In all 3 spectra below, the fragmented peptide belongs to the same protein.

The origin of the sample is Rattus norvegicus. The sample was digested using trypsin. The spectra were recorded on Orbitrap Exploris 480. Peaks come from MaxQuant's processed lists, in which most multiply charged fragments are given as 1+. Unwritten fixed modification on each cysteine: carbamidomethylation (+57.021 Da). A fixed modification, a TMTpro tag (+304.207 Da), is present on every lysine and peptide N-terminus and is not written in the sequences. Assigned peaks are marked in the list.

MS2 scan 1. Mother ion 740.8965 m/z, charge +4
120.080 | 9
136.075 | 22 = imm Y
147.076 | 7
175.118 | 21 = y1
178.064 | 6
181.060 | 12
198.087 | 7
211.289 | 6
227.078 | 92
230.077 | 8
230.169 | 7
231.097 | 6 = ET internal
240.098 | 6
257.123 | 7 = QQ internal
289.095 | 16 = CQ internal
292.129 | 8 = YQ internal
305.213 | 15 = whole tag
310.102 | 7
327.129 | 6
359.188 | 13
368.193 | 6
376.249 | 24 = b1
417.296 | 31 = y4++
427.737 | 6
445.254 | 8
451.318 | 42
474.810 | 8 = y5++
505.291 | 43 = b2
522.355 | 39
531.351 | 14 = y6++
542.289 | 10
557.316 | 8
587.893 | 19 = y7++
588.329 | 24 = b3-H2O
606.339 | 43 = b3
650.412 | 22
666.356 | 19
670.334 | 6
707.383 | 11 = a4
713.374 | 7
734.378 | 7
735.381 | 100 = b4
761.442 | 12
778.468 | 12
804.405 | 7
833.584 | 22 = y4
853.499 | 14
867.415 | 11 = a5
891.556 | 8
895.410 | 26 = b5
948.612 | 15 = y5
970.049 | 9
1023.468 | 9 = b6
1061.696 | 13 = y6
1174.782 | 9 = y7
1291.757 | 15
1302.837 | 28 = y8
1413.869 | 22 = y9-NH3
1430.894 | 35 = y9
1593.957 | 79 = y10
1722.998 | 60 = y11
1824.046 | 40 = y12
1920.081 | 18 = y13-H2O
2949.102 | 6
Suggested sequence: AETECQNTEYQQLLDIKIR 99%

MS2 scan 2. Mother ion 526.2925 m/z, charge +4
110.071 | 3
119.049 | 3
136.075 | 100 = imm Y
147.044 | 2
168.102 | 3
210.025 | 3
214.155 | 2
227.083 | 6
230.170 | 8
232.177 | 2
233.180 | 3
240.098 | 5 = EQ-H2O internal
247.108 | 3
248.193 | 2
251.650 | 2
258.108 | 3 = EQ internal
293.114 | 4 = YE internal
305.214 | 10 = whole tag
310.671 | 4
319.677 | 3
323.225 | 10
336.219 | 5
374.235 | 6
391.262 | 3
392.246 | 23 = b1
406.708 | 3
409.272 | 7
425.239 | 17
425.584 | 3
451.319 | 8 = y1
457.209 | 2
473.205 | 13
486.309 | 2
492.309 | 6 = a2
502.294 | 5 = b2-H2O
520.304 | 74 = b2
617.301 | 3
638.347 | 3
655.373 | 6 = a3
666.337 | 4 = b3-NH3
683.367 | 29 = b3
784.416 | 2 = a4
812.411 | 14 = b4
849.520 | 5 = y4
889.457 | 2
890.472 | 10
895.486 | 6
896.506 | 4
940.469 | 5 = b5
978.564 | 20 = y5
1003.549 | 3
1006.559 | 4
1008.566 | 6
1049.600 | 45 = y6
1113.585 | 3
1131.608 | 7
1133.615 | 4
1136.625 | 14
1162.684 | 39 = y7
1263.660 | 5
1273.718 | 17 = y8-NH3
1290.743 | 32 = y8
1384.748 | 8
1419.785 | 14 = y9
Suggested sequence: SQYEQLAEQNRK 99%

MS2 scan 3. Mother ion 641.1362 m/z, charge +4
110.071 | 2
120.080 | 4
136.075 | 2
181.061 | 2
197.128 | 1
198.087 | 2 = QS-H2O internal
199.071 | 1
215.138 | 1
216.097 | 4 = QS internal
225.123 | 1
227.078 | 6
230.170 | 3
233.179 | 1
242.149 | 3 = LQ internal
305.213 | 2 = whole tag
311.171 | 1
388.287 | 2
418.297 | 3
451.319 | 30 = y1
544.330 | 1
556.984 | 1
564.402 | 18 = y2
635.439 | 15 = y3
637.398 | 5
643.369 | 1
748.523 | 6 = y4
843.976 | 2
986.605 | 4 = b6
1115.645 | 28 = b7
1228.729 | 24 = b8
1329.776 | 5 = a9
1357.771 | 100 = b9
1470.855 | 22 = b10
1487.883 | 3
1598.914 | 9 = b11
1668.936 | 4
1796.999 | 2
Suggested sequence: RNVQALEIELQSQLALK 99%

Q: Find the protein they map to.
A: Keratin, type I cytoskeletal 10 (KRT10, P13645, Homo sapiens).

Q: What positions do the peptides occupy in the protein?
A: SQYEQLAEQNRK (323-334), RNVQALEIELQSQLALK (370-386), AETECQNTEYQQLLDIKIR (423-441).

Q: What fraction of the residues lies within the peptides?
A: Coverage = 48/584 residues = 8%.